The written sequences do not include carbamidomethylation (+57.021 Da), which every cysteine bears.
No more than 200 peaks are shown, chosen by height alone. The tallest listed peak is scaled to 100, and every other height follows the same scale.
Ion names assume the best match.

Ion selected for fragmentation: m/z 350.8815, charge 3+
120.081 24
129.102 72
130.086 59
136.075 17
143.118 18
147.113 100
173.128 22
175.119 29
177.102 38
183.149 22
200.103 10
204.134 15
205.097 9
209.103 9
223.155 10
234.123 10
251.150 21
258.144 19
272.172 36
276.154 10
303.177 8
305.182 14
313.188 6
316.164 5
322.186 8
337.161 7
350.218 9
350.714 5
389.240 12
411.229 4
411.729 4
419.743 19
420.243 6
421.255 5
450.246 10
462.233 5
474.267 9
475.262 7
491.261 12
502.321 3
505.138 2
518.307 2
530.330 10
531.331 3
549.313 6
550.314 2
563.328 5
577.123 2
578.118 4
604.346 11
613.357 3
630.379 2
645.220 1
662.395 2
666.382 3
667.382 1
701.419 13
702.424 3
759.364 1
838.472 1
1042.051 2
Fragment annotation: 129.102 y(1)-H2O | 130.086 y(1)-NH3 | 147.113 y(1) | 258.144 y(2)-H2O | 276.154 y(2) | 313.188 int. AQI | 322.186 int. LHA | 337.161 int. HAQ | 389.240 y(3) | 411.229 y(7)-NH3++ | 411.729 y(7)-NH3++ isotope | 419.743 y(7)++ | 420.243 y(7)++ isotope | 421.255 b(4) | 450.246 int. LHAQ | 502.321 y(4) | 549.313 b(5) | 550.314 b(5) isotope | 613.357 y(5)-NH3 | 630.379 y(5) | 662.395 b(6) | 701.419 y(6) | 702.424 y(6) isotope | 838.472 y(7)
Sequences that fit:
- VLHAQILEK (99%)
Theoretical neutral mass: 1049.6233 Da
Precursor mass error: -0.6 ppm
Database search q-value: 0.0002
Precursor neutral mass: 1049.623 Da
Order not fixed by the main ion series: V1-L2

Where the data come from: Species in the dataset: Homo sapiens and Mus musculus. Cleaved with trypsin. Spectrometer: Orbitrap Exploris 480.